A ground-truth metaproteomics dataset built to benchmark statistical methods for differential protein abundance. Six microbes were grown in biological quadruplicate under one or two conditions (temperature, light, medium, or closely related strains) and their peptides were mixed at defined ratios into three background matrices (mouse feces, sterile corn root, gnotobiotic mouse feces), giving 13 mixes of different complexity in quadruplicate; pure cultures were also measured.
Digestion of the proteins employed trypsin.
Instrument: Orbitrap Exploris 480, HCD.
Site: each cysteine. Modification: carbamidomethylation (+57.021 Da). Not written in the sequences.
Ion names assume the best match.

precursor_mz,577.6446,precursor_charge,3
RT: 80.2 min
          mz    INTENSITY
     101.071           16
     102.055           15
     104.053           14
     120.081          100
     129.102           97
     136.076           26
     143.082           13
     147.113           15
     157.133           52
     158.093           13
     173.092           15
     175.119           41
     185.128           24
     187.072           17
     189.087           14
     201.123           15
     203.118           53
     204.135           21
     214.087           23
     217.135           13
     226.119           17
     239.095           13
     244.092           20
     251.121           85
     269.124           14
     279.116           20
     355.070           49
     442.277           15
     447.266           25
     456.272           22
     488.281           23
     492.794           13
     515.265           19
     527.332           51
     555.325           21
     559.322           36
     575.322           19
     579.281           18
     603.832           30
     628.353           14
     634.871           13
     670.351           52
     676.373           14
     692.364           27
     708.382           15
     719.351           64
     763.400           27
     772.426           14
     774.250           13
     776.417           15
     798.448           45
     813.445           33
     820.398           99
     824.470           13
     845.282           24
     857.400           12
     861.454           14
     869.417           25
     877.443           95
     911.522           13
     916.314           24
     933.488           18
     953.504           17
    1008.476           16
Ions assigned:
102.055: immonium E
158.093: y1-NH3
175.119: y1
447.266: b8-H2O++
456.272: b8++
488.281: y4
527.332: a5
555.325: b5
559.322: y5
670.351: b6
719.351: y6
798.448: b7
820.398: y7
933.488: y8
Candidate peptides:
#1 DRLGLDKLTCAAIER | 0.99
Modified residues: only the fixed ones | Monoisotopic mass: 1729.9145 Da | Error: -1.5 ppm | Explained intensity: 29% | Bonds covered: 8 of 14 | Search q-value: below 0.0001 | Precursor neutral mass: 1729.912 Da
Further peaks fit a co-eluting peptide: FMNAIM[Oxidation]LDGK (2+, m/z 578.28): y1 147.113, y2 204.135, b2 279.116, y5 579.281, y6 692.364, y7 763.400, y8 877.443